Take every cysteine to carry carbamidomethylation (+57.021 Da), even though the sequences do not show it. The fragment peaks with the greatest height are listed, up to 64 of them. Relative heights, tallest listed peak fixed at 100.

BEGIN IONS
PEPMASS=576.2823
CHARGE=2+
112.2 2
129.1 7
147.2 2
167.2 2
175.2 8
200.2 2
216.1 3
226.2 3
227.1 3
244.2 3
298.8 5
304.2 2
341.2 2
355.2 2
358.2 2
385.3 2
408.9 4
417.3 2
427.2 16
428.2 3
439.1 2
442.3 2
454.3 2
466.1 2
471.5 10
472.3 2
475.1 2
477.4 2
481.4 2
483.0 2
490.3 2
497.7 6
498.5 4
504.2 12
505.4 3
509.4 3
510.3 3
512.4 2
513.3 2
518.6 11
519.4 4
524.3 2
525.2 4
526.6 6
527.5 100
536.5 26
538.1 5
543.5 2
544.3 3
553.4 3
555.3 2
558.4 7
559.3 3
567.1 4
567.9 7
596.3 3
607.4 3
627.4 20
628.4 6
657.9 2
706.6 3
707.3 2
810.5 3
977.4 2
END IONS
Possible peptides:
  SRNS(ph)PLLER (prob. 90%)
  DTPLQRVS(ph)R (prob. 5%)
Mods: phosphorylation on S4
Theoretical neutral mass: 1150.5496 Da
Bond coverage: 5 of 8
Stretches of unproven order: S1-R2, N3-S4, P5-L6
Peak assignments for the first candidate:
- y1, 175.2
- y2, 304.2
- y3, 417.3
- y5, 627.4
- b2, 244.2
- b4, 525.2
- y4-H2O, 512.4
- y4-NH3, 513.3
- y7-H3PO4, 810.5
- b2-H2O, 226.2
- b2-NH3, 227.1
- b4-H3PO4, 427.2
- b5-H3PO4, 524.3
- a2, 216.1
- precursor-H3PO4++, 527.5
- b4-H3PO4 M+1, 428.2
- y5 M+1, 628.4

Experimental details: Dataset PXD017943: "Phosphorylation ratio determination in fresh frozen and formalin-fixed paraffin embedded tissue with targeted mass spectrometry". Source organism: Homo sapiens. Experimental condition: material: fresh frozen brain tissue; clinical group: normal brain. Mass spectrometer: Orbitrap Fusion Lumos. Fragment m/z values are accurate only to about 0.5.